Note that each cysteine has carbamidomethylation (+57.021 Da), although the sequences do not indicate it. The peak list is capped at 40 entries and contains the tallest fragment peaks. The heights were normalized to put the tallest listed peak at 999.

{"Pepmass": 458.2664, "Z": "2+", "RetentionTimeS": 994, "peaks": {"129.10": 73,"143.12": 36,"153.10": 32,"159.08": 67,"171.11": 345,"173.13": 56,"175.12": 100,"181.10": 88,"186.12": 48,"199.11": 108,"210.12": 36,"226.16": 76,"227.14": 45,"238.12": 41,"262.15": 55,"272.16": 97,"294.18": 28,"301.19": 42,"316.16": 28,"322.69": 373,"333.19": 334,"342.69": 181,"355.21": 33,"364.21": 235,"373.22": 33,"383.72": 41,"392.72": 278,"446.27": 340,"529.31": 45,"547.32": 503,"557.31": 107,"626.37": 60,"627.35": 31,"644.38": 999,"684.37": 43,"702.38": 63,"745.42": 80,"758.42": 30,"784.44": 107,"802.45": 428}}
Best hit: IGTPTIASR
How sure: very strong
Lower-ranked matches: n/a
Modifications: none | Chemical formula: C39H70N12O13 | Monoisotopic mass: 914.5185 Da | Precursor mass error: -0.3 ppm | Intensity explained: 84% | Cleavages seen: 8 of 8 | Protein match: Serine hydroxymethyltransferase (glyA, A0A2C9CE24) | Residues the ladder does not order: none
Marked peaks:
y6	644.38
y5	547.32
y8	802.45
y6²⁺	322.69
b2	171.11
y4	446.27
y3	333.19
y8-H2O²⁺	392.72
y7-H2O²⁺	364.21
internal TP	199.11
y8-H2O	784.44
y1	175.12
b3	272.16
internal TP-H2O	181.10
y7	745.42
internal GT	159.08
y6-H2O	626.37
y2	262.15
y5-H2O	529.31
a2	143.12
y7²⁺	373.22
b2-H2O	153.10
y6-NH3	627.35
y3-NH3	316.16

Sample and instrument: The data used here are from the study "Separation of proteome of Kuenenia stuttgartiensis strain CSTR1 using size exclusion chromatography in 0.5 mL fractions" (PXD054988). Organism(s): Candidatus Kuenenia stuttgartensis. Sample conditions: run type: fraction series; strain: CSTR1; material: cell extract; extract: size exclusion fraction F17 (0.5 mL); fraction: F17. Digested with trypsin. Spectra were acquired by HCD fragmentation; the instrument was Orbitrap Fusion.